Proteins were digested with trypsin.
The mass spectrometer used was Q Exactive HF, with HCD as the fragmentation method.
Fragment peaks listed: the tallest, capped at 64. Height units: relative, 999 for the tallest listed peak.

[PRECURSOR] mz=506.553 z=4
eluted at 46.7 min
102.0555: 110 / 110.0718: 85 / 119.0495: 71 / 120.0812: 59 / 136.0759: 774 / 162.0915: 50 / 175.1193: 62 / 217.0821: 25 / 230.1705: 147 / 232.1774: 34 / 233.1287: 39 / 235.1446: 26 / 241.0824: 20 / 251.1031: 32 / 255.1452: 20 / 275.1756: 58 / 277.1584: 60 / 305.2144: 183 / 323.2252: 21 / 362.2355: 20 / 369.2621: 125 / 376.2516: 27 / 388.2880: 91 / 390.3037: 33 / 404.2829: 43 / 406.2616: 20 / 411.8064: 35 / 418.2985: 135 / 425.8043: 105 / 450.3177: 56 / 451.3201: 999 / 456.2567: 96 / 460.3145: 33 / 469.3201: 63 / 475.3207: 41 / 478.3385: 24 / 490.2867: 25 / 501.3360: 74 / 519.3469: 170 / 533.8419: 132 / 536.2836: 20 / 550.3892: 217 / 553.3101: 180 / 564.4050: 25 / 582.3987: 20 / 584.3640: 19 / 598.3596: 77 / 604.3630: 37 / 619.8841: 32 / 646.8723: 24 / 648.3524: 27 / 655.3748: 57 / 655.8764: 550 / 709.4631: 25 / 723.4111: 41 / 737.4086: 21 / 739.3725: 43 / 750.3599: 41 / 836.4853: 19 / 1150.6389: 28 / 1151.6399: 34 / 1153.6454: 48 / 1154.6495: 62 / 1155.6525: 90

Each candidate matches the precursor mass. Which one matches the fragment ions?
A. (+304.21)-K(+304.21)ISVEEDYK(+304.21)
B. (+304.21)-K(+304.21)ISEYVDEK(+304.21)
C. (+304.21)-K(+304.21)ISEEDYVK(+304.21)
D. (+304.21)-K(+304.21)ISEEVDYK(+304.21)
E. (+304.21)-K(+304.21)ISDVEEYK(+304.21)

C: (+304.21)-K(+304.21)ISEEDYVK(+304.21).

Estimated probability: 99%
Peak labels: 451.3201 y1, 136.0759 Y immonium, 655.8764 b6^2+, 550.3892 y2, 305.2144 tag ion, 533.8419 b4^2+, 369.2621 b1^2+, 102.0555 E immonium, 425.8043 b2^2+, 598.3596 b5^2+, 469.3201 b3^2+, 460.3145 b3-H2O^2+, 217.0821 int SE, 646.8723 b6-H2O^2+, 737.4086 b7^2+